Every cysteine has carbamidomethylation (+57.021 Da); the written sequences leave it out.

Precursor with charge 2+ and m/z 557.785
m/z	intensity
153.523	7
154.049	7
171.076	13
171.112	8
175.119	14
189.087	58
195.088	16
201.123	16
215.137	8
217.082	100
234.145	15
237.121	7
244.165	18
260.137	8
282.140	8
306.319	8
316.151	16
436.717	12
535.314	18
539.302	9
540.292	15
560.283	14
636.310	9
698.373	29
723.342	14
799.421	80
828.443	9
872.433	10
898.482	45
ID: SEVTYTSISK 0.99
Molecular formula: C48H79N11O19
Monoisotopic mass: 1113.5554 Da
Explained intensity: 64%
Backbone bonds with an ion: 5 of 9
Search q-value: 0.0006
Peak identities: 217.082 is b2, 799.421 is y7, 189.087 is a2, 898.482 is y8, 698.373 is y6, 535.314 is y5, 316.151 is b3, 201.123 is internal-VT, 234.145 is y2

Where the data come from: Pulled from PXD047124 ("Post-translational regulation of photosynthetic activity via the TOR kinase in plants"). Sample species: Nicotiana benthamiana. Sample conditions: material: leaf; treatment: biotin labelling; time: 30 min; extract: streptavidin enrichment of biotinylated proteins. The peptides result from digestion with trypsin. Fragmentation by HCD; spectra measured on Q Exactive.